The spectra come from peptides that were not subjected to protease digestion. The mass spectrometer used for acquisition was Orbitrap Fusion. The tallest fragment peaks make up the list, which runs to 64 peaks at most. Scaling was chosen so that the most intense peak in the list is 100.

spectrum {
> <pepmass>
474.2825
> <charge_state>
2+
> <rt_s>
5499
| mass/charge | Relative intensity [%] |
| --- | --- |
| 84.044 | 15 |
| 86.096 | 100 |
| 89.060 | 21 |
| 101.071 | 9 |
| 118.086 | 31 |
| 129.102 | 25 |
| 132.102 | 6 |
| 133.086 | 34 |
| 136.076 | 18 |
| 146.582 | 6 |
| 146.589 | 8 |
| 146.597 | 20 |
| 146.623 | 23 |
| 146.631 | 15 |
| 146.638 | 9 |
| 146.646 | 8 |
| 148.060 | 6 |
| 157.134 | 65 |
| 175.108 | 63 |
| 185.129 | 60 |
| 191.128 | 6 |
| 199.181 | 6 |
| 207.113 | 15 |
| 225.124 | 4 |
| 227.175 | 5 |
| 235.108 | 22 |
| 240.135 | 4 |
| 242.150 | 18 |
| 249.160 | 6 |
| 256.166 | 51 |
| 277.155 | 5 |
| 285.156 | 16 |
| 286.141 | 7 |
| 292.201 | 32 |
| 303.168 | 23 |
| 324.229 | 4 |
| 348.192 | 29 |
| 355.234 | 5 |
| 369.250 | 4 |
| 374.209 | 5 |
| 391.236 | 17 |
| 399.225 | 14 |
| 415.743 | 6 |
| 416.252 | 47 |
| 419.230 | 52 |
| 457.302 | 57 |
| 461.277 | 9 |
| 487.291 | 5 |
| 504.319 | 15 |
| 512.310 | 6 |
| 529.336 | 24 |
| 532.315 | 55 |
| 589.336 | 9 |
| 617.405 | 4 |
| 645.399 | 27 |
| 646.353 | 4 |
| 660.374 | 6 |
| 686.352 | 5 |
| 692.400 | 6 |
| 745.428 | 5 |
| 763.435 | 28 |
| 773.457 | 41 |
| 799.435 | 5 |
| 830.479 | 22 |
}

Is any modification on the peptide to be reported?
No, none.

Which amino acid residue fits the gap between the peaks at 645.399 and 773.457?
The gap equals 128.058 and corresponds to glutamine (Q), which has a residue mass of 128.059.

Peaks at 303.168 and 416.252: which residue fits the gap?
Peak-to-peak difference 113.084; matches leucine or isoleucine (L/I), residue mass 113.084.

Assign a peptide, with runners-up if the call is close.
AIAYILQGV
Probability correct: 0.99

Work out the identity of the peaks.
86.096 (imm. L/I); 157.134 (a2); 175.108 (y2); 185.129 (b2); 532.315 (b5); 419.230 (b4); 256.166 (b3); 416.252 (y4); 773.457 (b7); 118.086 (y1); 348.192 (int IAY); 763.435 (y7); 645.399 (b6); 529.336 (y5); 303.168 (y3); 830.479 (b8); 235.108 (int AY); 136.076 (imm. Y); 242.150 (int LQ); 391.236 (a4); 285.156 (y3-18); 84.044 (imm. Q-17); 207.113 (int AY-28); 504.319 (a5); 399.225 (y4-17); 101.071 (imm. Q); 461.277 (int IAYI); 286.141 (y3-17); 199.181 (int IL-28); 249.160 (int YI-28); 692.400 (y6); 512.310 (y5-17); 355.234 (int ILQ); 227.175 (int IL); 277.155 (int YI); 617.405 (a6)

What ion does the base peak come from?
It is imm. L/I at m/z 86.096: the immonium ion of leucine or isoleucine.